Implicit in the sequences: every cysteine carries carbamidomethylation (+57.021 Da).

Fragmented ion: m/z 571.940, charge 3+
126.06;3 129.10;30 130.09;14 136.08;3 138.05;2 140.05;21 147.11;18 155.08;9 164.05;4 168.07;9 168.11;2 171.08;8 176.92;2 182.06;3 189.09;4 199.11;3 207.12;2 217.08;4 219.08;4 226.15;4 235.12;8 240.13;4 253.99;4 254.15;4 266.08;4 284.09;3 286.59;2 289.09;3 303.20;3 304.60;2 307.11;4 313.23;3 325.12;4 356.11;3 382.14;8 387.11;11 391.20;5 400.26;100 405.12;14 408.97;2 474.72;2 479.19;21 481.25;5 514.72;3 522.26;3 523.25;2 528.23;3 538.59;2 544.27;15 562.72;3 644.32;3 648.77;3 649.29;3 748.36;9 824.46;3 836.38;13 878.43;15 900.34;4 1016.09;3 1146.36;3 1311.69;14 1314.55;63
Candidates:
  TGQKEYEPHEDPGVK [very strong]
Molecular formula: C74H112N20O27; Matched intensity: 63%; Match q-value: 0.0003; Protein: Transaldolase (NEMVEDRAFT_v1g177058, A7RF51); Residues: 191-205; Protein's organism: Nematostella vectensis; Order taken from the database: T1-E5, Y6-E7, E10-D11, G13-V14
Explained peaks: 400.26 -> y4, 1314.55 -> b11, 129.10 -> y1-H2O, 479.19 -> internal-PHED, 147.11 -> y1, 878.43 -> y8, 544.27 -> b5, 130.09 -> y1-NH3, 836.38 -> b7, 155.08 -> internal-PG, 235.12 -> internal-PH, 382.14 -> internal-HED, 391.20 -> y7++, 254.15 -> internal-PGV, 648.77 -> b11-H2O++, 136.08 -> imm(Y), 303.20 -> y3, 644.32 -> y6, 207.12 -> internal-PH-CO

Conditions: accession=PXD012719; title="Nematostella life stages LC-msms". The material is from Nematostella vectensis. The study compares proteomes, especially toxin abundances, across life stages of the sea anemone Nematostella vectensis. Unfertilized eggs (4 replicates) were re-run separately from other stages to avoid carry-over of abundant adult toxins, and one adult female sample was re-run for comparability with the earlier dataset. Digested with trypsin. The instrument used was Q Exactive. Multiply charged fragments may be listed at their singly charged m/z, since the data were charge-deconvoluted.